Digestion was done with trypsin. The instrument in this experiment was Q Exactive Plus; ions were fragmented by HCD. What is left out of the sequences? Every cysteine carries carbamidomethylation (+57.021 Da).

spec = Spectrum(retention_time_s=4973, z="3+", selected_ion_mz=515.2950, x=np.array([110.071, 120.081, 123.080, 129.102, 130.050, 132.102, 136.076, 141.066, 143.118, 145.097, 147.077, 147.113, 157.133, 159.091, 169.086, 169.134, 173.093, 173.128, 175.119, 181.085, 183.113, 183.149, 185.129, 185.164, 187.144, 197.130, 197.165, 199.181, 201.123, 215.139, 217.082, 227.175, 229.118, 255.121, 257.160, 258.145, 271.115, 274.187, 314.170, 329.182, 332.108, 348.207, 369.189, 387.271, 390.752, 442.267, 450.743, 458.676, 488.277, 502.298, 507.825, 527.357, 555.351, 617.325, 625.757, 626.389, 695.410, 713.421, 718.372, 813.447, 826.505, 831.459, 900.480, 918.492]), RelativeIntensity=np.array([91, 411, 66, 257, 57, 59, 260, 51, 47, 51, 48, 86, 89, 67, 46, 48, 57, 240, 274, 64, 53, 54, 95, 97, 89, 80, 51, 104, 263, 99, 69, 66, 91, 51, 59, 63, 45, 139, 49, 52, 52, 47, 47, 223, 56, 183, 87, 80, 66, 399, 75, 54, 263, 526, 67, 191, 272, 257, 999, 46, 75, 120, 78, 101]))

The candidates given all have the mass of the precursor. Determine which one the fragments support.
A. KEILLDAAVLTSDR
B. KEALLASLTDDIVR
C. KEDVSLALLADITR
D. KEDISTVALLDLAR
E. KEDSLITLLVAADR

B, that is, KEALLASLTDDIVR.

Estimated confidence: high, 99%
Annotated peaks:
mz,ion
718.372,y6
617.325,y5
502.298,y4
175.119,y1
695.410,b7-H2O
201.123,SL internal
555.351,b5
713.421,b7
173.128,SL-CO internal
387.271,y3
626.389,b6
442.267,b4
274.187,y2
831.459,y7
199.181,LL-CO internal
918.492,y8
215.139,LT internal
185.129,AL internal
229.118,DI internal
157.133,AL-CO internal
187.144,LT-CO internal
450.743,y8-H2O²⁺
197.130,LT-H2O internal
900.480,y8-H2O
826.505,b8
217.082,TD internal
227.175,LL internal
258.145,b2
257.160,y2-NH3
527.357,a5
183.113,SL-H2O internal
329.182,b3
332.108,TDD internal
314.170,EAL internal
348.207,b7-H2O²⁺
813.447,y7-H2O